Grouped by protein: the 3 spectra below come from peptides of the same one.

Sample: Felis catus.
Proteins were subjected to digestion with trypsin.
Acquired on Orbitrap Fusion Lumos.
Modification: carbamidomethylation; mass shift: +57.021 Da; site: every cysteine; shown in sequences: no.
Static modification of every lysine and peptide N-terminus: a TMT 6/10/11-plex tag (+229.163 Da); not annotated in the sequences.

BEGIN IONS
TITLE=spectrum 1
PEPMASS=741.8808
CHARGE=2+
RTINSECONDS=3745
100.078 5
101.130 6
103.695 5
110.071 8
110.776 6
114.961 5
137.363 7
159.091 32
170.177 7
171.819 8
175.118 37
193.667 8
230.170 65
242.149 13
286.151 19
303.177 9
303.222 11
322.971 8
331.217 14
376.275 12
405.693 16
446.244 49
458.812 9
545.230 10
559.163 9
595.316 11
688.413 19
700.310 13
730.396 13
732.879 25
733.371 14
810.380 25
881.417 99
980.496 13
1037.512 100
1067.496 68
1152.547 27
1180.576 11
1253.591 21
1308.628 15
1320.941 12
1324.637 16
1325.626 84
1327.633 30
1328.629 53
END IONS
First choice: TDGSYGAWIQR
Confidence: 99%
Marked peaks: y9 at 1037.512, b7 at 881.417, b8 at 1067.496, intact tag at 230.170, b2 at 446.244, y1 at 175.118, imm W at 159.091, y10 at 1152.547, b6 at 810.380, parent-H2O(2+) at 732.879, y2-NH3 at 286.151, b10 at 1308.628, parent-NH3(2+) at 733.371, b1 at 331.217, int(IQ) at 242.149, y8 at 980.496, y6 at 730.396, a1 at 303.222, b9 at 1180.576, y2 at 303.177

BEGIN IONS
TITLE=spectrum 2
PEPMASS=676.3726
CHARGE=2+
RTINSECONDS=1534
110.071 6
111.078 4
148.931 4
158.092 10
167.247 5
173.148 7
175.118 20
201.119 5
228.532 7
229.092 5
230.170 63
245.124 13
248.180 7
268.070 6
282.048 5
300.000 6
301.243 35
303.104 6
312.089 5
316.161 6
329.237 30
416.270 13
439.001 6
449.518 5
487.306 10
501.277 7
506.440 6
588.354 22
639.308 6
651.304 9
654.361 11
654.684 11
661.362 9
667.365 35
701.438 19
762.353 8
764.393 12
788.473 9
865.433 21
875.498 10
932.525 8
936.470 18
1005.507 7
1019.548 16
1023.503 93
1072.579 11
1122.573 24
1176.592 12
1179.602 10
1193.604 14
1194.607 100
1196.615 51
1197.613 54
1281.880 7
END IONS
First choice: VSATLSSGSASR
Confidence: 99%
Marked peaks: y11 at 1023.503, intact tag at 230.170, a1 at 301.243, parent-H2O(2+) at 667.365, b1 at 329.237, b4 at 588.354, y9 at 865.433, y1 at 175.118, b5 at 701.438, y10 at 936.470, b9 at 1019.548, y2-NH3 at 245.124, b2 at 416.270, y8 at 764.393, b10-H2O at 1072.579, y1-NH3 at 158.092, b3 at 487.306, b7 at 875.498, y7 at 651.304, b6 at 788.473, b8 at 932.525, y3-NH3 at 316.161

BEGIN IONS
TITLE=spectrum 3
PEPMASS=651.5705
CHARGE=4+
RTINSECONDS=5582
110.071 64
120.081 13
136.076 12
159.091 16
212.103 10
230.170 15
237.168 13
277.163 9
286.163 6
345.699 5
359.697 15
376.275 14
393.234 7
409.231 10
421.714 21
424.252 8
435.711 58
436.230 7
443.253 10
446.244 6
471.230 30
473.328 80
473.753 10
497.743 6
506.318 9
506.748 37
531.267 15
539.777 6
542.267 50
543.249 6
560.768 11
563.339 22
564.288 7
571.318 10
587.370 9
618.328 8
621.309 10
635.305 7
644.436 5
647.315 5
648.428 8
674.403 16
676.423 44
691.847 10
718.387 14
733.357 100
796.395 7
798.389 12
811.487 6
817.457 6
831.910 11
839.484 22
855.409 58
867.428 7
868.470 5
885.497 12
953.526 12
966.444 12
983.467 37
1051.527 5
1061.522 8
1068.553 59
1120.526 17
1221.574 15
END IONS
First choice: SETADHAAAWLTHQGSFQGGFR
Confidence: 99%
Marked peaks: b5 at 733.357, imm H at 110.071, b6(2+) at 435.711, y8 at 855.409, b9(2+) at 542.267, b8(2+) at 506.748, y9 at 983.467, b7(2+) at 471.230, y10 at 1120.526, imm W at 159.091, intact tag at 230.170, y11 at 1221.574, y14(3+) at 531.267, imm F at 120.081, y9-NH3 at 966.444, y7 at 798.389, y10(2+) at 560.768, y15(2+) at 831.910, b11(2+) at 691.847, b4 at 618.328, y4 at 436.230, y16(2+) at 867.428, y5 at 564.288, b10(2+) at 635.305, y14(2+) at 796.395, b8-H2O(2+) at 497.743, b2 at 446.244, parent-NH3(4+) at 647.315
Probably co-isolated: YLGLYNDPNSNPK (3+, m/z 651.69): y1 at 376.275, y2 at 473.328, b2 at 506.318, b3 at 563.339, y3 at 587.370, y4 at 674.403, b4 at 676.423, b5 at 839.484, y6 at 885.497, b6 at 953.526, b7 at 1068.553

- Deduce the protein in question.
  C4a anaphylatoxin (A0ABI7YU38).